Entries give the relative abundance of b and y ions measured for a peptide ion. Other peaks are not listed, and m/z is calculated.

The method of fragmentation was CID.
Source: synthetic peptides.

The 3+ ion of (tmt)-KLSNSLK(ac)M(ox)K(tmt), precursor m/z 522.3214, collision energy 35
188.64 4 y1^2+
262.16 5 y2^2+
279.69 1 b3^2+
336.72 3 b4^2+
347.21 98 y3^2+
358.27 2 b1
376.28 75 y1
380.23 15 b5^2+
403.75 39 y4^2+
436.77 36 b6^2+
447.27 48 y5^2+
471.35 17 b2
504.29 88 y6^2+
523.31 4 y2
547.81 10 y7^2+
558.38 10 b3
595.34 46 b8^2+
604.35 8 y8^2+
672.42 25 b4
693.42 100 y3
759.46 17 b5
806.50 6 y4
872.54 28 b6
893.53 1 y5
1042.65 2 b7

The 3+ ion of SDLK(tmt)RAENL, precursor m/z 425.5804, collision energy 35
132.10 2 y1
203.07 2 b2
246.14 5 y2
316.15 2 b3
337.21 4 b4^2+
375.19 2 y3
415.26 8 b5^2+
450.78 6 b6^2+
480.30 5 y6^2+
515.30 33 b7^2+
536.84 8 y7^2+
572.32 100 b8^2+
594.35 1 y8^2+
602.33 2 y5

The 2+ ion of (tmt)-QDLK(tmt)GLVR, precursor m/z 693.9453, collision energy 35
274.19 3 y2
358.23 17 b1
387.27 2 y3
401.28 5 y5^2+
444.29 12 y4
457.82 80 y6^2+
472.30 9 b4^2+
473.26 100 b2
500.81 6 b5^2+
515.33 13 y7^2+
557.36 23 b6^2+
586.34 9 b3
606.89 44 b7^2+
801.55 8 y5
914.63 81 y6
943.60 8 b4
1000.62 4 b5
1029.66 17 y7
1113.70 12 b6
1212.77 35 b7

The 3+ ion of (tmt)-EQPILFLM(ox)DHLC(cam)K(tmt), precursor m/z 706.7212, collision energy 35
359.21 10 b1
376.28 40 y1
393.73 20 y4^2+
487.27 20 b2
524.76 10 y6^2+
536.31 100 y2
581.30 20 y7^2+
649.39 60 y3
654.84 20 y8^2+
735.39 50 b10^2+
786.45 10 y4
791.93 50 b11^2+
810.49 30 b5
816.45 20 y11^2+
871.94 30 b12^2+
901.48 10 y5
957.56 30 b6
1070.64 30 b7
1332.71 20 b9

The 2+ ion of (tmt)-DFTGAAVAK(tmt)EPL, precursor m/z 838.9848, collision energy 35
345.20 5 b1
492.27 4 b2
593.31 4 b3
650.33 5 b4
660.39 28 b9^2+
715.46 6 y4
721.37 8 b5
724.91 100 b10^2+
773.44 13 b11^2+
786.49 13 y5
792.41 11 b6
885.56 5 y6
891.48 9 b7
956.60 6 y7
962.51 5 b8
1027.63 2 y8
1084.66 6 y9
1185.70 4 y10
1332.77 4 y11
1448.81 2 b10

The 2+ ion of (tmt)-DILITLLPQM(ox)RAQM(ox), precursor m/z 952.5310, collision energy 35
345.20 16 b1
458.28 16 b2
571.37 40 b3
684.45 47 b4
770.46 2 b11^2+
785.50 28 b5
805.98 5 b12^2+
870.01 19 b13^2+
893.40 84 y7
898.58 58 b6
1006.48 26 y8
1011.67 100 b7
1119.56 12 y9
1220.61 28 y10
1333.70 12 y11
1383.81 5 b10
1446.78 7 y12
1559.86 7 y13
1610.95 2 b12

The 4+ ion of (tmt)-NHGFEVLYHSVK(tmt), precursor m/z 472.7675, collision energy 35
241.14 50 b2^2+
269.65 76 b3^2+
325.87 4 y6^3+
343.18 57 b4^2+
344.21 35 b1
350.22 22 y4^2+
358.89 4 y7^3+
376.28 85 y1
401.90 4 y8^3+
407.71 80 b5^2+
431.75 20 y5^2+
442.90 100 b9^3+
450.93 9 y9^3+
457.24 83 b6^2+
475.34 4 y2
481.27 37 b2
488.29 24 y6^2+
504.93 24 b11^3+
513.78 80 b7^2+
515.62 4 y11^3+
538.29 83 b3
562.38 93 y3
595.31 24 b8^2+
602.35 98 y8^2+
663.84 4 b9^2+
675.88 43 y9^2+
685.36 4 b4
699.44 13 y4
704.40 41 y10^2+
707.36 2 b10^2+
862.50 2 y5

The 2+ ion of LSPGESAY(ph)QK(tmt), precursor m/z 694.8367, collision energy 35
376.28 3 y1
484.24 2 b5
504.33 4 y2
546.25 1 y7^2+
594.78 100 y8^2+
638.29 2 y9^2+
642.31 2 b7
747.36 6 y3
818.40 4 y4
885.34 1 b8
905.43 9 y5

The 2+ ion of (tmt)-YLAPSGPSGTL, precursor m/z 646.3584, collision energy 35
233.15 2 y2
290.17 2 y3
393.23 3 b1
474.26 11 y5
506.32 34 b2
531.28 24 y6
577.35 100 b3
618.31 10 y7
674.41 1 b4
715.36 85 y8
761.44 18 b5
786.40 33 y9
818.46 13 b6
899.48 2 y10
1002.55 6 b8
1059.57 7 b9

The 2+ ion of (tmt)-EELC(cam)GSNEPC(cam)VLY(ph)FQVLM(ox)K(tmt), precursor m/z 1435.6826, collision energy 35
488.26 6 b2
523.31 6 y2
601.34 9 b3
636.40 9 y3
733.39 4 y9^2+
735.46 8 y4
761.37 16 b4
818.39 12 b5
863.52 9 y5
905.42 10 b6
926.45 3 y12^2+
983.47 3 y13^2+
1010.59 13 y6
1019.47 31 b7
1026.99 3 y14^2+
1055.50 3 y15^2+
1135.52 29 y16^2+
1148.51 100 b8
1192.06 6 y17^2+
1245.56 5 b9
1253.62 28 y7
1256.58 5 y18^2+
1366.70 14 y8
1405.59 20 b10
1465.77 5 y9
1504.66 17 b11
1617.74 18 b12
1625.80 10 y10
1722.86 51 y11
1851.90 1 y12
1860.77 12 b13
1965.94 8 y13

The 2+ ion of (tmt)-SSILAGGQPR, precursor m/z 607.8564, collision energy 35
175.12 3 y1
272.17 18 y2
317.20 24 b1
400.23 3 y3
404.23 37 b2
457.25 10 y4
514.27 41 y5
517.32 65 b3
585.31 61 y6
630.40 63 b4
698.39 68 y7
701.44 57 b5
758.46 23 b6
811.48 29 y8
815.48 24 b7
898.51 49 y9
943.54 100 b8
1040.59 8 b9